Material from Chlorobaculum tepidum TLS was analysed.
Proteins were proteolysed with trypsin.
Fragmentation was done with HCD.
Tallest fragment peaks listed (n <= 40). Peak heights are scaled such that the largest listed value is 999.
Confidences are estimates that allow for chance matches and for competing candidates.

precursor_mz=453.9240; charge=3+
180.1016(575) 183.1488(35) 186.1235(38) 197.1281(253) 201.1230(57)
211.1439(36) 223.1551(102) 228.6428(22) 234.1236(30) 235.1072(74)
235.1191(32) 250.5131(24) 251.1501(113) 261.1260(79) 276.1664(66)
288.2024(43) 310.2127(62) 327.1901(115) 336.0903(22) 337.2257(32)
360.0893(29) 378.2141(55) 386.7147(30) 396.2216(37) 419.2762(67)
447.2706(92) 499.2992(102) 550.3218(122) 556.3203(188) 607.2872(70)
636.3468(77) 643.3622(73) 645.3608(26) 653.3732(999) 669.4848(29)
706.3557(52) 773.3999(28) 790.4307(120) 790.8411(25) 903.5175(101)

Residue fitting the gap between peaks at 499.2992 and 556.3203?
The residue mass of glycine (G) is 57.0215, which matches the gap of 57.0211.

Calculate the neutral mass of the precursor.
Evaluating 3 × (m/z − 1.00728) gives 1358.750 Da.

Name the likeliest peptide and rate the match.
{"LM(+15.99)PVLHPGPINR": "secure, 99%"}

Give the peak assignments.
* 183.1488 = internal-PI-CO
* 197.1281 = b2-CH4SO
* 211.1439 = internal-PI
* 223.1551 = internal-LH-CO
* 235.1191 = internal-HP
* 251.1501 = internal-LH
* 261.1260 = b2
* 310.2127 = internal-PVL
* 327.1901 = y6++
* 447.2706 = internal-PVLH
* 499.2992 = y4
* 550.3218 = y10++
* 556.3203 = y5
* 636.3468 = y6-NH3
* 653.3732 = y6
* 773.3999 = y7-NH3
* 790.4307 = y7
* 903.5175 = y8